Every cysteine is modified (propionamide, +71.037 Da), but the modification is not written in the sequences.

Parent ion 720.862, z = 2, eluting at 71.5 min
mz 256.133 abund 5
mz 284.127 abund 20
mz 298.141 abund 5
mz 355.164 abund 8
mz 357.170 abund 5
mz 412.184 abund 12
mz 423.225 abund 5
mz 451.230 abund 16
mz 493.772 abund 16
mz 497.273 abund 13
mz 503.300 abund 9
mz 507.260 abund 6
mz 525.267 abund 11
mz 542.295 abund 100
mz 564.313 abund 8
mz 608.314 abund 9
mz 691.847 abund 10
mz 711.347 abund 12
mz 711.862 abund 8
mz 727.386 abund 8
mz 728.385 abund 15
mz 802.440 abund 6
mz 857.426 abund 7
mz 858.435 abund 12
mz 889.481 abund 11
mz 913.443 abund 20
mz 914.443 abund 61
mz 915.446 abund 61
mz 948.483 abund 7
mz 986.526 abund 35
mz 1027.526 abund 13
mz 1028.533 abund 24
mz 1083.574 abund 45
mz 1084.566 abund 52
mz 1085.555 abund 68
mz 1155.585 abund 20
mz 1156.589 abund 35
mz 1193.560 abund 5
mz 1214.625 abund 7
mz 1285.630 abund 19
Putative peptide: EPGAGGRNTARAQR
Match probability: 0.70
Alternatives: anything else (prob. 0.30)
Measured neutral mass: 1439.709 Da
Explained peaks:
mz 256.133 abund 5 (a3)
mz 284.127 abund 20 (b3)
mz 298.141 abund 5 (none)
mz 355.164 abund 8 (b4)
mz 357.170 abund 5 (none)
mz 412.184 abund 12 (b5)
mz 423.225 abund 5 (none)
mz 451.230 abund 16 (none)
mz 493.772 abund 16 (none)
mz 497.273 abund 13 (none)
mz 503.300 abund 9 (none)
mz 507.260 abund 6 (none)
mz 525.267 abund 11 (b11-H2O 2+)
mz 542.295 abund 100 (none)
mz 564.313 abund 8 (none)
mz 608.314 abund 9 (none)
mz 691.847 abund 10 (none)
mz 711.347 abund 12 (none)
mz 711.862 abund 8 (p-H2O 2+)
mz 727.386 abund 8 (none)
mz 728.385 abund 15 (none)
mz 802.440 abund 6 (none)
mz 857.426 abund 7 (none)
mz 858.435 abund 12 (none)
mz 889.481 abund 11 (none)
mz 913.443 abund 20 (none)
mz 914.443 abund 61 (none)
mz 915.446 abund 61 (none)
mz 948.483 abund 7 (none)
mz 986.526 abund 35 (none)
mz 1027.526 abund 13 (none)
mz 1028.533 abund 24 (none)
mz 1083.574 abund 45 (none)
mz 1084.566 abund 52 (none)
mz 1085.555 abund 68 (none)
mz 1155.585 abund 20 (none)
mz 1156.589 abund 35 (none)
mz 1193.560 abund 5 (none)
mz 1214.625 abund 7 (y12)
mz 1285.630 abund 19 (none)

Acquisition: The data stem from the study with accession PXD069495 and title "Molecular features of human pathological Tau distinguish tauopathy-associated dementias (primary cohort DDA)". This sample is of Homo sapiens origin. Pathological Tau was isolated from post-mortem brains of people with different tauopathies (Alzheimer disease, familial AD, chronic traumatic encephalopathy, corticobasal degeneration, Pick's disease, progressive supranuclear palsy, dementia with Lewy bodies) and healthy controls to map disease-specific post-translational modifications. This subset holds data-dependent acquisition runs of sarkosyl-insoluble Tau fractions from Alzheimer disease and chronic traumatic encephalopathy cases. The sample: material: cerebral cortex; clinical group: Alzheimer disease; extract: sarkosyl-insoluble fraction. Proteolysis: trypsin. The mass spectrometer used for acquisition was timsTOF Pro.